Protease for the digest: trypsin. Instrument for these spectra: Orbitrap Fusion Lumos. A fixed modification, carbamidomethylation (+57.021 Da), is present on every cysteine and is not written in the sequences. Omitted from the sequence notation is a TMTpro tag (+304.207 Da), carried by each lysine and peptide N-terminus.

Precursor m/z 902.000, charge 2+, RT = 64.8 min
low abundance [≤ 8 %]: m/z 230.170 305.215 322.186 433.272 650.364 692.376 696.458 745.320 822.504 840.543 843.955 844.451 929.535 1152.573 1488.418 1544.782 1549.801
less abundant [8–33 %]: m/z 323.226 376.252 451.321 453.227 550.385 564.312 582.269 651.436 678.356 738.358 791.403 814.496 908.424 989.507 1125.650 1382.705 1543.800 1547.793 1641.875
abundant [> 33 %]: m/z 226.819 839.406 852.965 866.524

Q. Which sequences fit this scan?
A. AGMNPVDYTVK, 99%

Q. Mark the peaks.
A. 305.215 [intact tag] | 376.252 [b(1)] | 433.272 [b(2)] | 451.321 [y(1)] | 550.385 [y(2)] | 564.312 [b(3)] | 650.364 [a(4)] | 651.436 [y(3)] | 678.356 [b(4)] | 814.496 [y(4)] | 929.535 [y(5)] | 989.507 [b(7)] | 1125.650 [y(7)] | 1152.573 [b(8)]